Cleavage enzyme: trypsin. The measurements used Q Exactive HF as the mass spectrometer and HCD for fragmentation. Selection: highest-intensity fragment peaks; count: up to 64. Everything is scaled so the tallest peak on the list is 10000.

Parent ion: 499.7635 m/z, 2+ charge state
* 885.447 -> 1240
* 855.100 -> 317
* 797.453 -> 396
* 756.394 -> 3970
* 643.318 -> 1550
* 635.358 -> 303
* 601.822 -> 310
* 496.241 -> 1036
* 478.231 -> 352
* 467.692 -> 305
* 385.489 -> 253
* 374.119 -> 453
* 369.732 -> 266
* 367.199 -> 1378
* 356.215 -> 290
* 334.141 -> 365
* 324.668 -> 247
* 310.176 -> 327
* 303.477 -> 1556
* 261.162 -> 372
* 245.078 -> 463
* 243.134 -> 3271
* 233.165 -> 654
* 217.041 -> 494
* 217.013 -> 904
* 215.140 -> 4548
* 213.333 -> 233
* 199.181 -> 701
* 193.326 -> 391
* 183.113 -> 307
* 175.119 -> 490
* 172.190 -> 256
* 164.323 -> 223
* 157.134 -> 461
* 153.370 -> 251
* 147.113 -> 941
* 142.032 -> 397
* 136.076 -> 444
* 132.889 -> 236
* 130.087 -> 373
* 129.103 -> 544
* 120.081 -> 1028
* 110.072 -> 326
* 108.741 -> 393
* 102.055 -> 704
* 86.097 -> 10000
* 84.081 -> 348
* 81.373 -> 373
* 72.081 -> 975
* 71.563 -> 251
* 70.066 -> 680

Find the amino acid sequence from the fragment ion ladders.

The precursor has m/z 499.7635 and charge 2+, which gives a neutral mass of 997.512 Da.

The y ions, taken from the C-terminus, build up from water plus a proton (19.018):
y1 147.113: +128.095 = K
y2 310.176: +163.063 = Y
y3 367.199: +57.023 = G
y4 496.241: +129.042 = E
y5 643.318: +147.077 = F
y6 756.394: +113.076 = L/I
y7 885.447: +129.053 = E
Subtracting the last y ion from MH+: 113.07 = L/I

b ladder, read from the N-terminal end, beginning with a proton (1.007):
b2 243.134: +242.127 = a gap that fits E + L/I, or K + N (order open)
b3 356.215: +113.081 = L/I

Peptide: LELFEGYK | calculated mass: 997.512 Da. Note that the steps do not separate L from I.

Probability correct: 0.99
Labelled peaks:
84.081 imm(K-NH3)
86.097 imm(L/I)
102.055 imm(E)
120.081 imm(F)
129.103 y1-H2O+
130.087 y1-NH3+
136.076 imm(Y)
147.113 y1+
215.140 a2+
233.165 int(LF-CO)
243.134 b2+
261.162 int(LF)
310.176 y2+
334.141 int(FEG)
356.215 b3+
367.199 y3+
478.231 y4-H2O+
496.241 y4+
643.318 y5+
756.394 y6+
885.447 y7+